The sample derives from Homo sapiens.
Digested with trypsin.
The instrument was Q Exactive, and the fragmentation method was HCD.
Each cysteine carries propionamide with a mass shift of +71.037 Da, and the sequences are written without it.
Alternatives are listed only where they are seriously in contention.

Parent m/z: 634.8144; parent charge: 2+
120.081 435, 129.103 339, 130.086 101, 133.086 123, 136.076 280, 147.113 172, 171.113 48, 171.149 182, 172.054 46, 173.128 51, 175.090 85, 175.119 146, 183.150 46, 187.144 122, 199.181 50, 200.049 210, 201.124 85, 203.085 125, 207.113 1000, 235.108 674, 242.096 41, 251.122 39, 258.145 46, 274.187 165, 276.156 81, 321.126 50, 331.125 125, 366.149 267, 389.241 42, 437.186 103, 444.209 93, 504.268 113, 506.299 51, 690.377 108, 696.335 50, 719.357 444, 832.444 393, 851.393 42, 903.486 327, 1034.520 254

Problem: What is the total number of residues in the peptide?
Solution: Residues: 11.

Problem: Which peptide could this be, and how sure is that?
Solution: SFMALSQDIQ(deam)K (prob. 99%)

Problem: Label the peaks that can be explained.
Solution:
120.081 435 imm(F), 129.103 339 y1-18, 130.086 101 y1-17, 133.086 123 none, 136.076 280 none, 147.113 172 y1, 171.113 48 none, 171.149 182 none, 172.054 46 none, 173.128 51 LS-28 internal, 175.090 85 MA-28 internal, 175.119 146 none, 183.150 46 none, 187.144 122 none, 199.181 50 none, 200.049 210 none, 201.124 85 LS internal, 203.085 125 MA internal, 207.113 1000 a2, 235.108 674 b2, 242.096 41 none, 251.122 39 none, 258.145 46 y2-18, 274.187 165 none, 276.156 81 y2, 321.126 50 none, 331.125 125 SQD internal, 366.149 267 b3, 389.241 42 y3, 437.186 103 b4, 444.209 93 LSQD internal, 504.268 113 y4, 506.299 51 none, 690.377 108 none, 696.335 50 none, 719.357 444 y6, 832.444 393 y7, 851.393 42 none, 903.486 327 y8, 1034.520 254 y9